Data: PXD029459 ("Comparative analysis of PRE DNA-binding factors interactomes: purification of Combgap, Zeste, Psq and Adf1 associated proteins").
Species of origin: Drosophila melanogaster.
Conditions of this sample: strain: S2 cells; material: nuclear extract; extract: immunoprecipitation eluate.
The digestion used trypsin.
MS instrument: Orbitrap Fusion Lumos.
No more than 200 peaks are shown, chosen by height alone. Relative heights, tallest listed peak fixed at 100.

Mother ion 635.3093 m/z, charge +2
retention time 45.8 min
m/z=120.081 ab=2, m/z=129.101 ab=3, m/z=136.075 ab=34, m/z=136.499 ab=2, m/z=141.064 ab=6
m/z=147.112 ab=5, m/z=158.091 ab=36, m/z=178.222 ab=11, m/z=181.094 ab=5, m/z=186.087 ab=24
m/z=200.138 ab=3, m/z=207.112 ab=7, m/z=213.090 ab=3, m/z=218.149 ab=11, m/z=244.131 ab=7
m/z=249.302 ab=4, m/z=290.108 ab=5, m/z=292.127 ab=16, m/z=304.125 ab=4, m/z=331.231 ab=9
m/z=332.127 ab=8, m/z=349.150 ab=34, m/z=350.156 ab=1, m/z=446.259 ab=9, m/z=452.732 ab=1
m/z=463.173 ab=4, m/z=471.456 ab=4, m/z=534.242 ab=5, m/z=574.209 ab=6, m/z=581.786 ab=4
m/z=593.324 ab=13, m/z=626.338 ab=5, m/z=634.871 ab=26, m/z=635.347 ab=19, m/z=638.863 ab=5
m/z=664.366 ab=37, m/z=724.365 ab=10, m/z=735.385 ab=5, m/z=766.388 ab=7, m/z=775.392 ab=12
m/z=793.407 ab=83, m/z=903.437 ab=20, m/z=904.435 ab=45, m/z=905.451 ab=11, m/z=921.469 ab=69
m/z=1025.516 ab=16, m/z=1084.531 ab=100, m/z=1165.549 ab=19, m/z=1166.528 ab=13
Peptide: NAYQEAFDIAK
Confidence in the match: very strong, 99%
Next best: n/a
Mods: none
Elemental formula: C57H84N14O19
Theoretical neutral mass: 1268.6037 Da
Error: +0.3 ppm
Bond coverage: 9 of 10
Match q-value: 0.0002
Protein: Isoform VI' of 14-3-3 protein zeta (14-3-3zeta, P29310-2)
Residues: 150-160
Precursor neutral mass: 1268.604 Da
Peak identities: 147.112 y1 | 218.149 y2 | 331.231 y3 | 446.259 y4 | 593.324 y5 | 664.366 y6 | 793.407 y7 | 921.469 y8 | 1084.531 y9 | 186.087 b2 | 349.150 b3 | 129.101 y1-H2O | 200.138 y2-H2O | 775.392 y7-H2O | 904.435 y8-NH3 | 332.127 b3-NH3 | 158.091 a2 | 292.127 internal YQ | 120.081 F immonium | 136.075 Y immonium | 350.156 b3 13C